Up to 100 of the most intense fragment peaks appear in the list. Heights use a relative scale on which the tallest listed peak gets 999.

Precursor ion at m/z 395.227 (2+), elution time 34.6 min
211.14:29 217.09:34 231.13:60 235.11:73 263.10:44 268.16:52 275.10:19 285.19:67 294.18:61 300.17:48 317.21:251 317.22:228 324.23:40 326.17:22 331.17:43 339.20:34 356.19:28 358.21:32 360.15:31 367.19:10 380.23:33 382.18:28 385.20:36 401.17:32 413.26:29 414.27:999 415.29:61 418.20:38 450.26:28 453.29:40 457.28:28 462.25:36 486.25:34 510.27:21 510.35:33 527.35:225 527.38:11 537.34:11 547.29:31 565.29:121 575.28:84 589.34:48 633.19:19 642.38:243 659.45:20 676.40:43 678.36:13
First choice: FDIPLGK (prob. 0.95)
PTMs: none | Cleavages seen: 4 of 6 | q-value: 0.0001 | From protein: NADH-quinone oxidoreductase subunit D (nuoD, Q9A6X4) | Protein positions: 249-255 | Organism: Caulobacter vibrioides | Precursor neutral mass: 788.439 Da | Specificity: one end was not made by the enzyme | Stretches of unproven order: L5-K7
Assignments:
y3	317.21
y4	414.27
y5	527.35
y6	642.38
b2	263.10
a2	235.11
IP internal	211.14
PLG internal	268.16
IPL internal	324.23
DIP internal	326.17

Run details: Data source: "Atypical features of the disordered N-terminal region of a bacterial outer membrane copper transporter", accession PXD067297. Sample origin: Caulobacter vibrioides NA1000. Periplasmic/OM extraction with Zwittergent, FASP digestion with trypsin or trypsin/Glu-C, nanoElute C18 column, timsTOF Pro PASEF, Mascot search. The digesting enzyme was trypsin. What were the spectra measured on? timsTOF Pro.